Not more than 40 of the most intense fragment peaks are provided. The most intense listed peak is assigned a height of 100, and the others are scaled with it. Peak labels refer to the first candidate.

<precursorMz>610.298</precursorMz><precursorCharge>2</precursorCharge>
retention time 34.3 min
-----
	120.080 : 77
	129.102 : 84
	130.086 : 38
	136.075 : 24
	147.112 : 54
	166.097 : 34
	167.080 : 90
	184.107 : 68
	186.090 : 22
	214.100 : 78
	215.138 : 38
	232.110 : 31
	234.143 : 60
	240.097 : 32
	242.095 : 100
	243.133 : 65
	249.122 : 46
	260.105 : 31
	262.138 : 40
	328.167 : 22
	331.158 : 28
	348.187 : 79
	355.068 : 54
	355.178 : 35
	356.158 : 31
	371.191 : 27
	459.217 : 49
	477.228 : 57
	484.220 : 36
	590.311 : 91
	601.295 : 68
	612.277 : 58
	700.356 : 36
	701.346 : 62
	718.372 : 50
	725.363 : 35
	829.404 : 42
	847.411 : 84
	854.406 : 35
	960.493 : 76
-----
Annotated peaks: 147.112 (y1 +K), 234.143 (y2 +S), 348.187 (y3 +N), 477.228 (y4 +Q[+0.9840]), 590.311 (y5 +L), 718.372 (y6 +Q), 847.411 (y7 +E), 960.493 (y8 +I), 260.105 (b2 +QM), 129.102 (y1-H2O), 130.086 (y1-NH3), 331.158 (y3-NH3), 459.217 (y4-H2O), 700.356 (y6-H2O), 701.346 (y6-NH3), 829.404 (y7-H2O), 242.095 (b2-H2O), 355.178 (b3-H2O), 356.158 (b3-NH3), 484.220 (b4-H2O), 612.277 (b5-H2O), 725.363 (b6-H2O), 854.406 (b7-H2O), 232.110 (a2), 601.295 (prec-H2O²⁺), 215.138 (int. IE-CO), 243.133 (int. IE), 371.191 (int. IEQ)
Candidate: QMIEQLQ[+0.9840]NSK
Match confidence: 95%
Modified residues: deamidation on Q7; Formula: C50H86N14O19S; Intensity explained: 72%; Source protein: Tuftelin (TUFT1, Q9NNX1); Protein positions: 304-313; Measured neutral mass: 1218.581 Da

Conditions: Derived from Homo sapiens. Cleaved with trypsin. Fragmented using HCD.